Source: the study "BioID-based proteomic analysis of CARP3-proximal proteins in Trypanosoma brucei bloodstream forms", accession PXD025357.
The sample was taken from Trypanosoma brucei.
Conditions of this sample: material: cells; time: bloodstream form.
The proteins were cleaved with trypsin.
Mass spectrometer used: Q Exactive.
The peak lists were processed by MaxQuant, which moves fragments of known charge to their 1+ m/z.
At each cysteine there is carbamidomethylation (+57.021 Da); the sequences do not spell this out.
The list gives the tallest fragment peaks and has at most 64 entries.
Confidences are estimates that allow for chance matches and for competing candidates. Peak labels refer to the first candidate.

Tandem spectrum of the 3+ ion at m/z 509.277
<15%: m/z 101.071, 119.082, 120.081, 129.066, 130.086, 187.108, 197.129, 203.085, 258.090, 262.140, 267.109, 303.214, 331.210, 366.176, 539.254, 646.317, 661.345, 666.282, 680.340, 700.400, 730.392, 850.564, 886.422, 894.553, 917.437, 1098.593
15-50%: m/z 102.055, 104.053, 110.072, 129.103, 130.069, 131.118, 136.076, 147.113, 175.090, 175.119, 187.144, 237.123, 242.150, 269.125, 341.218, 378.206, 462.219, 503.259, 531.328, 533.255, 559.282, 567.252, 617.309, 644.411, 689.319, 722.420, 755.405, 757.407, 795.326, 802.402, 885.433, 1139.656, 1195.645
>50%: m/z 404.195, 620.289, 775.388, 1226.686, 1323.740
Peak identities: y1 = 147.113, y2 = 303.214, y4 = 531.328, y5 = 644.411, y7 = 894.553, y10 = 1139.656, y11 = 1226.686, y12 = 1323.740, b2 = 203.085, y1-H2O = 129.103, y1-NH3 = 130.086, a2 = 175.090, internal PSSGTH = 567.252, M immonium = 104.053, H immonium = 110.072
Peptide call: MAPSSGTHIIIDRK [0.99]
Molecular formula: C65H112N20O20S; Calculated monoisotopic mass: 1524.8082 Da; Cleavages seen: 8 of 13; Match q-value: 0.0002; Source protein: Glycerol-3-phosphate dehydrogenase (Tb11.02.5280, Q384S7); Location: 311-324